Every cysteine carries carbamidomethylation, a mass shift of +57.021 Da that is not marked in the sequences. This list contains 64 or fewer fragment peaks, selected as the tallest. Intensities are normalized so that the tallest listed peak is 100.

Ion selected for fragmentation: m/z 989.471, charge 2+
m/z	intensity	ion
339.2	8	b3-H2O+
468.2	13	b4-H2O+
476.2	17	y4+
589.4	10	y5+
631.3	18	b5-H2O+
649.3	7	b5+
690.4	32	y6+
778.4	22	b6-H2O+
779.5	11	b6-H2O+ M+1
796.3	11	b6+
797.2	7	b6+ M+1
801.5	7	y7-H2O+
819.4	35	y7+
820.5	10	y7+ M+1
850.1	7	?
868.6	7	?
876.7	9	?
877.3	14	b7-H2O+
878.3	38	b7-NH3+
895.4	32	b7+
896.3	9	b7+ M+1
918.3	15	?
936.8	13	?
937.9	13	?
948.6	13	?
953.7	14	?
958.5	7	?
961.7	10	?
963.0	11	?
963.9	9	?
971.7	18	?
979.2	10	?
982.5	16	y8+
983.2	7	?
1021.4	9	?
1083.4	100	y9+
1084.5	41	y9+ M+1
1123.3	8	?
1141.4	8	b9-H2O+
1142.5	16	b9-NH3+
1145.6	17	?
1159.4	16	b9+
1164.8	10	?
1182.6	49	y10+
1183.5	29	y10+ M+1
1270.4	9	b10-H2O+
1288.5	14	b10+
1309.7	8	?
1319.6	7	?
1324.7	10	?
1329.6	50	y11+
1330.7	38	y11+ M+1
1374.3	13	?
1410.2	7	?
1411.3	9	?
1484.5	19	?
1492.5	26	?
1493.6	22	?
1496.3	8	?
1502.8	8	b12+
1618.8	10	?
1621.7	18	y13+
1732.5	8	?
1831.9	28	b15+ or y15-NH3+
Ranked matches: {"ENLEYFVTYETIDDVK": "secure, 99%"}
PTMs: none | Molecular formula: C90H132N18O32 | Calculated mass: 1976.9255 Da | Bonds covered: 9 of 15 | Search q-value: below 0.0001 | Order taken from the database: E1-L3, E4-Y5, D13-K16

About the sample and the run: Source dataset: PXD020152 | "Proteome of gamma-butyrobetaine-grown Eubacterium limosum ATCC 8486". Origin (species): Eubacterium limosum. Conditions of this sample: strain: ATCC 8486; genome: CP019962.1; material: cells; treatment: gamma-butyrobetaine as growth substrate; dose: 50 mM; medium: defined anaerobic low salt medium. Protease used: trypsin. The peptides were measured on Orbitrap Fusion. Fragment masses are of low resolution, good to about 0.5 m/z.